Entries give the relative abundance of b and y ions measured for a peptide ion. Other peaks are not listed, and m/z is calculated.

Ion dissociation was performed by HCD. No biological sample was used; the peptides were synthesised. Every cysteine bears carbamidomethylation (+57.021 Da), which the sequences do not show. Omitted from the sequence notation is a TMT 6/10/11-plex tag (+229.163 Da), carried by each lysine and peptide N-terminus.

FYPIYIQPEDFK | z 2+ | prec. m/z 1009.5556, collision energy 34
376.276 17 y1
377.239 76 b1
523.344 67 y2
540.302 100 b2
637.355 6 b3
638.371 12 y3
739.908 2 y10++
750.439 19 b4
767.414 2 y4
821.440 4 y11++
864.466 54 y5
913.502 19 b5
992.525 14 y6
1026.586 15 b6
1105.609 10 y7
1154.645 14 b7
1268.672 8 y8
1381.756 2 y9
1478.809 11 y10
1495.767 3 b10
1641.873 1 y11

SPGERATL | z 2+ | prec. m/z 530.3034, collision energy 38
132.102 13 y1
233.150 34 y2
304.187 2 y3
317.202 100 b1
372.206 6 y7++
378.714 76 b5++
414.232 12 b6++
460.288 26 y4
464.756 33 b7++
471.276 25 b3
589.330 2 y5
600.319 41 b4
646.352 5 y6
743.405 79 y7

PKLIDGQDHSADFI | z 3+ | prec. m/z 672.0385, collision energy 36
132.102 2 y1
279.170 8 y2
342.744 4 b2++
399.286 8 b3++
455.828 10 b4++
513.342 33 b5++
541.852 4 b6++
605.882 12 b7++
663.395 100 b8++
731.925 8 b9++
775.441 2 b10++
868.473 8 b12++
1025.676 2 b5

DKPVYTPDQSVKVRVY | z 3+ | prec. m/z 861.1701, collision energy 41
182.081 5 y1
281.150 4 y2
345.197 100 b1
351.731 30 b2++
400.258 33 b3++
437.251 15 y3
447.292 4 y5++
449.792 74 b4++
496.826 5 y6++
531.323 65 b5++
536.319 12 y4
540.342 9 y7++
581.847 27 b6++
604.372 56 y8++
687.887 15 b8++
702.455 38 b2
710.411 23 y10++
751.916 4 b9++
799.508 11 b3
893.577 14 y5
898.576 23 b4
940.528 4 y14++
992.645 6 y6
1061.640 13 b5
1079.677 12 y7
1162.687 7 b6
1207.736 38 y8
1322.763 6 y9
1374.767 6 b8
1419.816 21 y10

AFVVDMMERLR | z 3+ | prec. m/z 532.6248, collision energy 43
175.119 42 y1
222.656 13 y3++
287.177 2 y4++
288.203 15 y2
301.207 51 b1
352.697 5 y5++
418.217 49 y6++
444.304 4 y3
448.276 100 b2
475.731 2 y7++
525.265 2 y8++
547.344 60 b3
573.347 3 y4
574.799 2 y9++
646.413 11 b4
648.334 4 y10++
654.836 2 b9++
704.387 4 y5
761.440 41 b5
835.428 6 y6
892.480 4 b6
950.455 5 y7
1023.520 1 b7
1049.523 4 y8
1148.591 2 y9
1152.563 1 b8

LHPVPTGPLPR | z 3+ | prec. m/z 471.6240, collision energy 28
240.660 7 b2++
241.658 1 y4++
272.172 2 y2
289.187 23 b3++
338.721 43 b4++
343.254 8 b1
369.219 100 y7++
467.279 1 y9++
480.313 66 b2
482.309 6 y4
539.330 17 y5
577.366 4 b3
640.378 12 y6
676.434 25 b4
737.430 73 y7

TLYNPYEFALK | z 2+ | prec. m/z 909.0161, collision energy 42
331.218 100 b1
376.276 49 y1
444.302 59 b2
489.360 21 y2
560.397 16 y3
607.365 27 b3
707.465 11 y4
721.408 29 b4
836.508 5 y5
981.524 2 b6
999.571 2 y6
1096.624 7 y7
1110.567 4 b7
1257.635 1 b8

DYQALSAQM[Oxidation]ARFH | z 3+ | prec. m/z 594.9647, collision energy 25
156.077 57 y1
403.192 14 y6++
438.711 29 y7++
482.227 43 y8++
530.283 29 y4
538.769 14 y9++
636.319 43 b3
677.319 29 y5
707.356 100 b4
740.874 14 b11++
805.377 29 y6
814.409 43 b12++
820.440 29 b5
876.414 14 y7
963.447 29 y8

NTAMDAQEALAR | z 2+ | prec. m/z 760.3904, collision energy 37
175.119 57 y1
246.156 7 y2
344.213 35 b1
430.277 39 y4
445.261 19 b2
516.298 37 b3
559.320 5 y5
647.338 19 b4
687.378 4 y6
758.416 100 y7
762.365 85 b5
833.402 27 b6
873.442 16 y8
961.461 22 b7
1075.520 22 y10
1090.504 21 b8
1161.541 23 b9
1176.568 23 y11
1274.625 11 b10

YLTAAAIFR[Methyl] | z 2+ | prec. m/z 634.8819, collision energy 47
189.135 100 y1
336.203 9 y2
393.234 66 b1
449.287 3 y3
506.318 28 b2
520.324 3 y4
591.361 4 y5
607.365 34 b3
662.398 5 y6
678.402 55 b4
749.440 49 b5
763.446 6 y7
820.477 19 b6
876.530 5 y8
933.561 1 b7

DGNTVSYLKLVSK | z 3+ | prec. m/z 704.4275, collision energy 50
345.197 75 b1
376.276 78 y1
402.219 32 b2
463.308 72 y2
516.262 78 b3
562.376 32 y3
617.309 100 b4
675.460 26 y4
716.378 62 b5
718.911 8 b9++
803.410 74 b6
966.473 30 b7
1079.557 26 b8